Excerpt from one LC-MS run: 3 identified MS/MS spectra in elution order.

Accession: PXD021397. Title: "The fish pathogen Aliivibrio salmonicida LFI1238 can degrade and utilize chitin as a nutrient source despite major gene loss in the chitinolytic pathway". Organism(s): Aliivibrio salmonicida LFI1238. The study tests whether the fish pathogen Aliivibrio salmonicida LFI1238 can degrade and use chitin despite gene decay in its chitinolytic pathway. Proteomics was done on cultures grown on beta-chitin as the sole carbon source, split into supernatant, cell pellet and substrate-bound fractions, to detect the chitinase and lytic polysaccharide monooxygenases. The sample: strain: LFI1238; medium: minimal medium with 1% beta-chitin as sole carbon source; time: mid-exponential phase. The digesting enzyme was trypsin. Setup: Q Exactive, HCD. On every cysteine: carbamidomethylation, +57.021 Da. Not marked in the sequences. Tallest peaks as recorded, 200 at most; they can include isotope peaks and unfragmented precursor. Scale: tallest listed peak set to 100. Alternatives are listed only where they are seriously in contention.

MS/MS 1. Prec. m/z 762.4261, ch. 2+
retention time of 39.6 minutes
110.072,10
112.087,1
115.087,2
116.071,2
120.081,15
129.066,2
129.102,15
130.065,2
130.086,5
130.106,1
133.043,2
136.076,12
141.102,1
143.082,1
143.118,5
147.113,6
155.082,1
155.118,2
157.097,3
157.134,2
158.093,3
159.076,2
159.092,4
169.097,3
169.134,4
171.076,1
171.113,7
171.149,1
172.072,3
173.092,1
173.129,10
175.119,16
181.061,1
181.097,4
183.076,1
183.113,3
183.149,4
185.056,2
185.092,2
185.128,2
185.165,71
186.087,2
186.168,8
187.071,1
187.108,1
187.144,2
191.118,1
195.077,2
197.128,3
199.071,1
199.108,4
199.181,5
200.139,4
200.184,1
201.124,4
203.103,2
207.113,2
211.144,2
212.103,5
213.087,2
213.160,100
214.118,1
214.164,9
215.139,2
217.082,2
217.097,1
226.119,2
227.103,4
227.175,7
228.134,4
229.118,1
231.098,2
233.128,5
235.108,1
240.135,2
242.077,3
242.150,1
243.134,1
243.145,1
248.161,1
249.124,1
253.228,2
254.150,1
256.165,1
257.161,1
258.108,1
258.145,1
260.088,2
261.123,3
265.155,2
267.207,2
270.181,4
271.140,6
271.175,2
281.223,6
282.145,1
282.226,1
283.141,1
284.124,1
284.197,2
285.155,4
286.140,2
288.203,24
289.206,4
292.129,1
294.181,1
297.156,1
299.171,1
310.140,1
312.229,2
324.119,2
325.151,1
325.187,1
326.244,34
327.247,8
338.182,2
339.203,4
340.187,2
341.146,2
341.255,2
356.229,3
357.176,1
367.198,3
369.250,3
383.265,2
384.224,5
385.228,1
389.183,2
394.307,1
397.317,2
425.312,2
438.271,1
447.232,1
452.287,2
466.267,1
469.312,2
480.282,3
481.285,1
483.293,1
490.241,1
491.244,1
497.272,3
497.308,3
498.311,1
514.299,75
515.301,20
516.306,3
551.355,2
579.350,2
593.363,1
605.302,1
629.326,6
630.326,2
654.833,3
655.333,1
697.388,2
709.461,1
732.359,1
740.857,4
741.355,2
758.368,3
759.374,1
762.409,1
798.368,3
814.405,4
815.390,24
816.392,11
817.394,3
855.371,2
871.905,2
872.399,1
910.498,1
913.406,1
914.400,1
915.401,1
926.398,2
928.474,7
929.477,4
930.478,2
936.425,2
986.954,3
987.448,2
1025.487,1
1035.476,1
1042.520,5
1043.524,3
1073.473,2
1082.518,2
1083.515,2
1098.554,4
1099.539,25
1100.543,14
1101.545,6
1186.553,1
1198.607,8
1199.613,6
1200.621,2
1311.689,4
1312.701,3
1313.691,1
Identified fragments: y1 (175.12); y2 (288.20); y4 (514.30); y5 (629.33); y6 (758.37); y7 (815.39); y8 (928.47); y9 (1042.52); y10 (1099.54); y11 (1198.61); y12 (1311.69); b2 (213.16); b3 (326.24); b4 (425.31); b7 (709.46); y1-NH3 (158.09); y2-NH3 (271.18); y4-NH3 (497.27); y7-NH3 (798.37); y9-NH3 (1025.49); y10-NH3 (1082.52); b6-NH3 (579.35); a2 (185.17); a4 (397.32); internal VG-CO (129.10); internal LG-CO (143.12); internal VG (157.10); internal GQ[Deamidated]-CO (159.08); internal LG (171.11); internal GN (172.07); internal DP-CO (185.09); internal GQ[Deamidated] (187.07); internal PE-CO (199.11); internal IL-CO (199.18); internal NL-CO (200.14); internal DP (213.09); internal EI-CO (215.14); internal PE (227.10); internal IL (227.18); internal NL (228.13); internal EI (243.13); internal LVG (270.18); internal VGN (271.14); internal GNL (285.16); internal PEI (340.19); internal ILVG (383.27); internal LVGN (384.22); immonium R-NH3 (112.09); internal VG-CO+i (130.11); a2+i (186.17); internal IL-CO+i (200.18); b2+i (214.16); y2+i (289.21); b3+i (327.25); internal LVGN+i (385.23); y4+i (515.30); y4+2i (516.31); y5+i (630.33); y6+i (759.37); y7+i (816.39); y7+2i (817.39); y8+i (929.48); y8+2i (930.48); y9+i (1043.52); y10-NH3+i (1083.52); y10+i (1100.54); y10+2i (1101.55); y11+i (1199.61); y11+2i (1200.62); y12+i (1312.70)
Putative IDs:
1) VILVGNLGQ[Deamidated]DPEIR (confident)
Precursor error: +1.4 ppm
Intensity explained: 68%

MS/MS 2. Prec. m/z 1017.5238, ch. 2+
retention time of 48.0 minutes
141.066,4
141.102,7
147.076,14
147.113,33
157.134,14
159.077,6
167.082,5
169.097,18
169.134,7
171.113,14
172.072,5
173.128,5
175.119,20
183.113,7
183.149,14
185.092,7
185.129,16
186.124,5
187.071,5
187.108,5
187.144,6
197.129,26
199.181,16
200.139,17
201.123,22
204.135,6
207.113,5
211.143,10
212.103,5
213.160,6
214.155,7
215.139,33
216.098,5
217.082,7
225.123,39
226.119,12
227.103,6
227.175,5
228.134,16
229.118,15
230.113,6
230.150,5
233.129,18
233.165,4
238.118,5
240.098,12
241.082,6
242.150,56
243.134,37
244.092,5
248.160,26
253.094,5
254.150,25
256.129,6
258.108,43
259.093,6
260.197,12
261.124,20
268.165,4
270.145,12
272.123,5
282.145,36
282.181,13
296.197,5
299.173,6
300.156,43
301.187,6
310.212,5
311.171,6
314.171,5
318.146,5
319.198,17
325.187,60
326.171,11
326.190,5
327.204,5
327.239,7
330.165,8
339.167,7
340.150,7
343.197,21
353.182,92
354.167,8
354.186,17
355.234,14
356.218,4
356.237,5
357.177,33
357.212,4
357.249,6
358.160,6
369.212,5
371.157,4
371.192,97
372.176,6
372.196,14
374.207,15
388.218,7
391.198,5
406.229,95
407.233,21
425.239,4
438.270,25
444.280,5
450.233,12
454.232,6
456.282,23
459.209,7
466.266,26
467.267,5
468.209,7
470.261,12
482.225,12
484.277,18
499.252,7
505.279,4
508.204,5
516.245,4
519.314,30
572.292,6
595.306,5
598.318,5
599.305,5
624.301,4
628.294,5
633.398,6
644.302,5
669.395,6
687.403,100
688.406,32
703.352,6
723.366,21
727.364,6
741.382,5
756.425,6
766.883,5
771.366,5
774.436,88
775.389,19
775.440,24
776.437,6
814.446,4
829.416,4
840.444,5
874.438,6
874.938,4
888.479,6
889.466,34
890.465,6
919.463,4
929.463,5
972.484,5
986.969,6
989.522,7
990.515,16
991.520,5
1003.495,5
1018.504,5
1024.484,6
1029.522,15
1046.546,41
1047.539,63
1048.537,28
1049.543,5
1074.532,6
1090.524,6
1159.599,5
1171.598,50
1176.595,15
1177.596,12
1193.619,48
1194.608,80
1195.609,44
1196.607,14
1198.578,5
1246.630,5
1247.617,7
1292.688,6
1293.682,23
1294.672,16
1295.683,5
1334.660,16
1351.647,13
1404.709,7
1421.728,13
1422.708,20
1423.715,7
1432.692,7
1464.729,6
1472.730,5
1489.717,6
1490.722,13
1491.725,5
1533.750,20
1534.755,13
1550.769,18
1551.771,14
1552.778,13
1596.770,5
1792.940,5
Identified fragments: y1 (147.11); y2 (248.16); y3 (319.20); y4 (406.23); y5 (519.31); y7 (687.40); y8 (774.44); y9 (889.47); y10 (990.52); y11 (1047.54); y12 (1194.61); y14 (1422.71); y15 (1550.77); b2 (243.13); b3 (300.16); b4 (371.19); b5 (484.28); b7 (741.38); b8 (840.44); y2-H2O (230.15); y3-H2O (301.19); y4-H2O (388.22); y7-H2O (669.40); y8-H2O (756.43); y11-H2O (1029.52); y12-H2O (1176.60); y14-H2O (1404.71); y14-NH3²⁺ (703.35); y15-NH3 (1533.75); y15-H2O²⁺ (766.88); b2-H2O (225.12); b3-H2O (282.15); b4-H2O (353.18); b5-H2O (466.27); b6-NH3 (595.31); b7-H2O (723.37); a2 (215.14); a4 (343.20); a5 (456.28); internal GT-H2O (141.07); internal PA-CO (141.10); internal AI-CO (157.13); internal GT (159.08); internal SP-H2O (167.08); internal PA (169.10); internal LG (171.11); internal IS-CO (173.13); internal IS-H2O (183.11); internal SP (185.09); internal AI (185.13); internal IS (201.12); internal IQ-CO (214.16); internal TN[Deamidated] (217.08); internal EV (229.12); internal QE-CO (230.11); internal SPA-H2O (238.12); internal QE-H2O (240.10); internal IQ (242.15); internal SPA (256.13); internal QE (258.11); internal PAI (282.18); internal QEV-H2O (339.17); internal LGAI (355.23); internal QEV (357.18); internal SPAI (369.21); internal N[Deamidated]SPA (371.16); internal IQEV (470.26); b4-H2O+i (354.19); internal LGAI+i (356.24); b4+i (372.20); y4+i (407.23); b5-H2O+i (467.27); y7+i (688.41); y8+i (775.44); y8+2i (776.44); y9+i (890.47); y10+i (991.52); y11+i (1048.54); y11+2i (1049.54); y12-H2O+i (1177.60); y12+i (1195.61); y12+2i (1196.61); y14+i (1423.72); y15-NH3+i (1534.76); y15+i (1551.77); y15+2i (1552.78)
Putative IDs:
1) ELGAIQEVFGTN[Deamidated]SPAISATK (confident)
Precursor error: +0.7 ppm
Intensity explained: 64%

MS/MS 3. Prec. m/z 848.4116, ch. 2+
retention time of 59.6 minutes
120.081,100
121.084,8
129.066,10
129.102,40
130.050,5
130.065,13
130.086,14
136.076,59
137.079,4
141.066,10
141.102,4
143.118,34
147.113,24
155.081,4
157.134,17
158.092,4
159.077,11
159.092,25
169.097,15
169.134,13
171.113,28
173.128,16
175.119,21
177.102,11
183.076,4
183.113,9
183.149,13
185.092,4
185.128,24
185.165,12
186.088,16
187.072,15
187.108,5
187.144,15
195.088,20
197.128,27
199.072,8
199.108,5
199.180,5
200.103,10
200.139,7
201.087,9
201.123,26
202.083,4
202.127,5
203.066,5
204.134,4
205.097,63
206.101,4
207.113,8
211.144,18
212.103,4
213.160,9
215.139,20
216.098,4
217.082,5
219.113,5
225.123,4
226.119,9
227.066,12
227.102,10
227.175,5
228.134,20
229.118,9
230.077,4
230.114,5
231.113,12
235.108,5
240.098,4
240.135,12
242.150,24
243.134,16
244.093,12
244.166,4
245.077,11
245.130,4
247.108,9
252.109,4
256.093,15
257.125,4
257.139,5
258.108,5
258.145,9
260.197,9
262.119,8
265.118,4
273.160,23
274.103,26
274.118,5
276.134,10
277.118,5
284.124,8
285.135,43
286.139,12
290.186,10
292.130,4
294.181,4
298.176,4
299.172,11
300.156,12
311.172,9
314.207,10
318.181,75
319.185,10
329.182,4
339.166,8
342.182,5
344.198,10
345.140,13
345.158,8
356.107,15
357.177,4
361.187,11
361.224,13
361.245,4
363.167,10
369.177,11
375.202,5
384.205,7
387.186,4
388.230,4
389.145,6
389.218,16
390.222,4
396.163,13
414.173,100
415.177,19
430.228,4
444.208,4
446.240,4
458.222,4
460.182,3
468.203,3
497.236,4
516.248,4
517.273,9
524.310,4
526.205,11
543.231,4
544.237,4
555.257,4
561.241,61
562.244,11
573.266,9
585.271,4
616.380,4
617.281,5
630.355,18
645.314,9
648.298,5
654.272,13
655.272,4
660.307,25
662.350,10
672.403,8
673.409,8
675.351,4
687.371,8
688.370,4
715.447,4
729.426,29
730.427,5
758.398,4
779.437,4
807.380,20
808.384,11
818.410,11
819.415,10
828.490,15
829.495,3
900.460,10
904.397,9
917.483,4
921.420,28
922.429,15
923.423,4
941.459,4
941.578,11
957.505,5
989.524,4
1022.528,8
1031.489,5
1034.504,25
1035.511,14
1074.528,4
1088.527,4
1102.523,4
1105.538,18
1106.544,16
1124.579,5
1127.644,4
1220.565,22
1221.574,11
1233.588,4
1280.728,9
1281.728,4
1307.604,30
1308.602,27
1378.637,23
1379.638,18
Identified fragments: y5 (414.17); y6 (561.24); y7 (660.31); y8 (807.38); y9 (921.42); y10 (1034.50); y11 (1105.54); y12 (1220.57); y13 (1307.60); y14 (1378.64); b2 (205.10); b3 (318.18); b4 (389.22); y3-H2O (202.08); y5-H2O (396.16); y6-H2O (543.23); y9-NH3 (904.40); b6-H2O (573.27); a2 (177.10); a3 (290.19); a4 (361.22); internal GIA (242.15); internal HGG (252.11); internal ASD-H2O (256.09); internal ASD (274.10); internal ALN (299.17); internal DAL (300.16); internal GIAS (329.18); internal ASDA (345.14); internal NFV (361.19); internal LNF (375.20); internal VFH (384.21); internal IASD (387.19); internal ALNF (446.24); immonium F (120.08); immonium F+i (121.08); b2+i (206.10); b3+i (319.19); b4+i (390.22); y5+i (415.18); y6+i (562.24); y8+i (808.38); y9+i (922.43); y10+i (1035.51); y11+i (1106.54); y12+i (1221.57); y13+i (1308.60); y14+i (1379.64)
Putative IDs:
1) FGIASDALNFVFHGGSG (confident)
Precursor error: +2.0 ppm
Intensity explained: 40%